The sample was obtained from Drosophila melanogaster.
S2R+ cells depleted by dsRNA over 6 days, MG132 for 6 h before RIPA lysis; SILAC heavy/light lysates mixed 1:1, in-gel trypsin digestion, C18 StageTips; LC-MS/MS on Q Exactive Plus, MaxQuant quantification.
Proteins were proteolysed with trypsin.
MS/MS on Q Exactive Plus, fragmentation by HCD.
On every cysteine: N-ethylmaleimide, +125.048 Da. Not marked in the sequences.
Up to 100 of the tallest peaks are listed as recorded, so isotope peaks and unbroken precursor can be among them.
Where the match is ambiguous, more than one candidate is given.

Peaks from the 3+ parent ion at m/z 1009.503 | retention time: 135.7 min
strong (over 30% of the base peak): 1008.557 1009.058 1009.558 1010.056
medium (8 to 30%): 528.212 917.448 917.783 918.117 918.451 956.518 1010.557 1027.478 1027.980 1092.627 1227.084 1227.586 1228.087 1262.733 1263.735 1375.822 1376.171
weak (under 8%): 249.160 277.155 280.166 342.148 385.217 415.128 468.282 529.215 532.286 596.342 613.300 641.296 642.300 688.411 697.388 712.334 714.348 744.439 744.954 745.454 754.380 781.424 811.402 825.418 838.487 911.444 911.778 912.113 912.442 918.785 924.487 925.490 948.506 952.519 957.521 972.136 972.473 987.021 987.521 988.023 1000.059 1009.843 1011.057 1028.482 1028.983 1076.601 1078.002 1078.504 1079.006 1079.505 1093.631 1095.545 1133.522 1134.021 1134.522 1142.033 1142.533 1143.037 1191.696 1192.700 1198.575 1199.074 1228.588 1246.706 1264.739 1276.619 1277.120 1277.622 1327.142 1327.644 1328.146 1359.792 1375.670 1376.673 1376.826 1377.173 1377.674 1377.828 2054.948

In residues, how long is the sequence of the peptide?
27 residues in total.

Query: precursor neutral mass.
It is 3025.487 Da, since (m/z − 1.00728) × 3 gives that value.

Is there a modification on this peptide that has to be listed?
None.

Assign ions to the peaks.
781.424	y6+
1095.545	y9+ +GQE
714.348	y12++ +ANF
1027.478	y18++
1078.002	y19++ +T
1142.033	y20++ +Q
1198.575	y21++ +L
1227.084	y22++ +G
1276.619	y23++ +V
1327.142	y24++ +T
1375.670	y25++ +P
917.448	y25+++
277.155	b2+ +LY
613.300	y10-NH3++
1133.522	y20-NH3++
249.160	a2+
468.282	int PTVGL
596.342	int PTVGLQ
917.783	y25+++ isotope
918.117	y25+++ 2nd isotope
918.451	y25+++ 3rd isotope
1027.980	y18++ isotope
1028.482	y18++ 2nd isotope
1028.983	y18++ 3rd isotope
1078.504	y19++ isotope
1079.006	y19++ 2nd isotope
1079.505	y19++ 3rd isotope
1134.021	y20-NH3++ isotope
1134.522	y20-NH3++ 2nd isotope
1142.533	y20++ isotope
1143.037	y20++ 2nd isotope
1199.074	y21++ isotope
1227.586	y22++ isotope
1228.087	y22++ 2nd isotope
1228.588	y22++ 3rd isotope
1277.120	y23++ isotope
1277.622	y23++ 2nd isotope
1327.644	y24++ isotope
1328.146	y24++ 2nd isotope
1376.171	y25++ isotope
1376.673	y25++ 2nd isotope
1377.173	y25++ 3rd isotope

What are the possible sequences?
LYPTVGLQTPGEEVDANFGQEPFKFDK
Estimated confidence: 0.99